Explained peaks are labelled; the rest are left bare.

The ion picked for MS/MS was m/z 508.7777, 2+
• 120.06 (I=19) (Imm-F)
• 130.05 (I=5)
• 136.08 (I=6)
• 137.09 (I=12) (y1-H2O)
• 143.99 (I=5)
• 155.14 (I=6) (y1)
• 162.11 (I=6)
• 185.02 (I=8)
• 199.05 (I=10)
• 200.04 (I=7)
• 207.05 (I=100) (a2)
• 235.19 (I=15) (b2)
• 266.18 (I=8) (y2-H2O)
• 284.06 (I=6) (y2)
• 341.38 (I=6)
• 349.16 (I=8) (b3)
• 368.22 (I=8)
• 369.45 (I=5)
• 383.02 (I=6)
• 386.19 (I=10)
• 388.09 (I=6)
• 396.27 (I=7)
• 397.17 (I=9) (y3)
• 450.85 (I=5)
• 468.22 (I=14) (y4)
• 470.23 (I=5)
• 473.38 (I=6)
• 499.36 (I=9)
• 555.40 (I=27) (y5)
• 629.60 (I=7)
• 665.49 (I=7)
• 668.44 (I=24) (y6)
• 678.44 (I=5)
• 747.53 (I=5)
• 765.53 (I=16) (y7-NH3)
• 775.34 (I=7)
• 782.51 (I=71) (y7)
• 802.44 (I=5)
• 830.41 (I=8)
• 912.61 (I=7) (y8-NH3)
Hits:
1. SFNLSALEK[+8.0142]	confident
Modifications: a heavy SILAC label on K9; Calculated mass: 1015.5430 Da; Protein: Acylamino-acid-releasing enzyme (APEH, P13798); Protein positions: 132-140; Species: Homo sapiens; Residues whose order the peaks leave open: S1-F2

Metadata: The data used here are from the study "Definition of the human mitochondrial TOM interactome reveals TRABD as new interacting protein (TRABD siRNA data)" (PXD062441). Source species: Homo sapiens. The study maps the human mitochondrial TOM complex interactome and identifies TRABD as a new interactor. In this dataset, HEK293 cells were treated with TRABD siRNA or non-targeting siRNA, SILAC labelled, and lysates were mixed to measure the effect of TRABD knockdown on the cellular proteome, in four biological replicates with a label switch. SILAC-labelled HEK293 Flp-In T-REx cells, siRNA knockdown for 72 h, equal lysate amounts mixed, urea lysis, reduction/alkylation, tryptic in-solution digestion; Vanquish Neo UHPLC coupled to Orbitrap Ascend Tribrid. Sample details: strain: HEK293 Flp-In T-REx; material: whole cell lysate; medium: SILAC DMEM high glucose with 10% dialyzed FBS; time: 72 h after siRNA transfection; silac mix: TRABD siRNA versus non-targeting siRNA. Proteolysis was carried out with trypsin. Acquired on Orbitrap Ascend with HCD. Fragment m/z values are accurate only to about 0.5.